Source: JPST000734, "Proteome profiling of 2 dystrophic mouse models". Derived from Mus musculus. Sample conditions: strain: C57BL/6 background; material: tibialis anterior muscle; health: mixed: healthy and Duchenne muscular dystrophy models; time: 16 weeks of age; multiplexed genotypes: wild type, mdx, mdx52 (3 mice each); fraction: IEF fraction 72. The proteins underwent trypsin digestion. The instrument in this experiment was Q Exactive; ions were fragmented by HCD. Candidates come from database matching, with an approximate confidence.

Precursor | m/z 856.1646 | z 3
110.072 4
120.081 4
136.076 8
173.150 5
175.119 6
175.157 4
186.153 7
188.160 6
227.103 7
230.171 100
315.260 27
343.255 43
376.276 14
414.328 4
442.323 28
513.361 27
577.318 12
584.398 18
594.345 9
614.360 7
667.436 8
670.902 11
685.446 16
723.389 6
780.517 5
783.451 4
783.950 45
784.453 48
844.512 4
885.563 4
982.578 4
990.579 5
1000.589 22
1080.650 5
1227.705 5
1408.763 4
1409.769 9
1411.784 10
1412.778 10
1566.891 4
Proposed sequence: [TMT6plex]-IVAATLSDPELFK[TMT6plex]EW[Dioxidation]K[TMT6plex] (0.90)
Modifications: a TMT 6/10/11-plex tag on the N-terminus, a TMT 6/10/11-plex tag on K13, dioxidation on W15 and a TMT 6/10/11-plex tag on K16 | Elemental formula: C111[13C]12H195N22[15N]3O33 | Monoisotopic mass: 2565.4663 Da | Precursor mass error: +2.2 ppm | Intensity explained: 86% | Backbone bonds with an ion: 13 of 15 | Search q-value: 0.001 | Source protein: Aspartate aminotransferase, cytoplasmic (Got1, P05201) | Measured neutral mass: 2565.472 Da | Stretches of unproven order: L6-S7, P9-E10
Labelled peaks: {"imm(F)": 120.081, "internal PE": 227.103, "cleaved tag": 230.171, "a1": 315.260, "b1": 343.255, "y1": 376.276, "a2": 414.328, "b2": 442.323, "b3": 513.361, "y2-NH3": 577.318, "b4": 584.398, "y2": 594.345, "y5++": 614.360, "b5-H2O": 667.436, "y6++": 670.902, "b5": 685.446, "y3": 723.389, "b6-H2O": 780.517, "y8++": 783.950, "y8++ 13C": 784.453, "internal PELFK[TMT6plex]": 844.512, "b7": 885.563, "b8-H2O": 982.578, "b8": 1000.589, "y4": 1080.650, "y5": 1227.705, "y8": 1566.891}